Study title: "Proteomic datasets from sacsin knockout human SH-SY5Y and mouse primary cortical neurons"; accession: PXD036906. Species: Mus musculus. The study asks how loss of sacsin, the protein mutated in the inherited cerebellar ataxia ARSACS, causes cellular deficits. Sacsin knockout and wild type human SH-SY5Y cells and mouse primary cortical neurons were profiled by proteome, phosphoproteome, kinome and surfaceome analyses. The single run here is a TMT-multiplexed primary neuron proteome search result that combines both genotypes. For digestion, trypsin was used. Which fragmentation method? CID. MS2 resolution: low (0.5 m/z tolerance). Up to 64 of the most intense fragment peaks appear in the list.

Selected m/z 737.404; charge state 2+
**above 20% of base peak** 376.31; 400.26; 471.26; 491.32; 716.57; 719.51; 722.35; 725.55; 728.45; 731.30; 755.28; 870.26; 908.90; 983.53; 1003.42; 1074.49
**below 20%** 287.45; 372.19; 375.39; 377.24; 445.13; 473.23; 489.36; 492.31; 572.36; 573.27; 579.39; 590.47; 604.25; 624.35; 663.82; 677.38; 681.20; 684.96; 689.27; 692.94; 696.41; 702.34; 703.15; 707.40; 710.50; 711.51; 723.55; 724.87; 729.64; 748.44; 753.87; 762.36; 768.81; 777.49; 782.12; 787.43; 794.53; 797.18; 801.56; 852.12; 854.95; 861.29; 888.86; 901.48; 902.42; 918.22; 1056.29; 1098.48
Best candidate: [TMT6plex]-GLATFC[Trioxidation]LDK[TMT6plex] (90%)
Modifications: a TMT 6/10/11-plex tag on the N-terminus, trioxidation on C6 and a TMT 6/10/11-plex tag on K9
Share of listed intensity explained: 56%
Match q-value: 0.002
Peak annotations: a2 (372.19), y1 (376.31), y1 iso1 (377.24), b2 (400.26), b3 (471.26), y2-H2O (473.23), y2 (491.32), y2 iso1 (492.31), b4 (572.36), b4 iso1 (573.27), y3 (604.25), b5 (719.51), precursor-H2O²⁺ (728.45), y4 (755.28), b6 (870.26), y5 (902.42), b7 (983.53), y6 (1003.42), y7 (1074.49), b8 (1098.48)